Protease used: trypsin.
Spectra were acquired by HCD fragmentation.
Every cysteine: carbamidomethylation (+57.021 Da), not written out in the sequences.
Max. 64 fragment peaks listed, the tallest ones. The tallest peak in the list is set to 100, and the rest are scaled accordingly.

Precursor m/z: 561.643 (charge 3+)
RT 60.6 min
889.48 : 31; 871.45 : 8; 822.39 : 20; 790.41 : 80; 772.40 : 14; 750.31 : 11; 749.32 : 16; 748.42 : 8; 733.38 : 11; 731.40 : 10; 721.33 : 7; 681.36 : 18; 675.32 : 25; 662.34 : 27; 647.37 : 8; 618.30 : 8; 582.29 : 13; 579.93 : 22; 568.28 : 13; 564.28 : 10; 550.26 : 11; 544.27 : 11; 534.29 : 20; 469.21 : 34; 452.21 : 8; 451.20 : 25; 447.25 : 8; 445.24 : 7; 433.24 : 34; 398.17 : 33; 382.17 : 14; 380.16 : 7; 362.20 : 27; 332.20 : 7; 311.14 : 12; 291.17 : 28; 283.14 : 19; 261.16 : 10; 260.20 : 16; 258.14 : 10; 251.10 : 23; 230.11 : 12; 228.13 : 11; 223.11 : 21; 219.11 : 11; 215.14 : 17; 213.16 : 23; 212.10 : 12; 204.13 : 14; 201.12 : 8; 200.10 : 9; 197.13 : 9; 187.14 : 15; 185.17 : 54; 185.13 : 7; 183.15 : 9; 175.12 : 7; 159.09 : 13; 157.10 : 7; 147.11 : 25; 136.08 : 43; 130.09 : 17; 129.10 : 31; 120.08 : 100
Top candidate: VISYFAIVGATQAASGK
Estimated confidence: 0.99
Alternative assignments: none found
Mods: none
Elemental formula: C77H123N19O23
Bond coverage: 11 of 16
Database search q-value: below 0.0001
Residues the ladder does not order: V1-I2, S3-A6, T11-Q12
Fragment annotation:
- imm F, 120.08
- y9, 790.41
- a2, 185.17
- imm Y, 136.08
- int. SYFA, 469.21
- y5, 433.24
- int. SYF, 398.17
- y1-H2O, 129.10
- y10, 889.48
- y3, 291.17
- y4, 362.20
- y7, 662.34
- y1, 147.11
- int. SY, 251.10
- b2, 213.16
- int. SY-CO, 223.11
- int. YF-CO, 283.14
- b6, 681.36
- y1-NH3, 130.09
- y2, 204.13
- y9-H2O, 772.40
- int. YFA, 382.17
- int. TQ-H2O, 212.10
- int. YF, 311.14
- int. TQ, 230.11
- y6-NH3, 544.27
- int. FA, 219.11
- int. VGA, 228.13
- y8, 733.38
- int. QA, 200.10
- int. IS, 201.12
- int. AI, 185.13
- int. SYF-H2O, 380.16
- int. VG, 157.10
- y10++, 445.24
- int. FAI, 332.20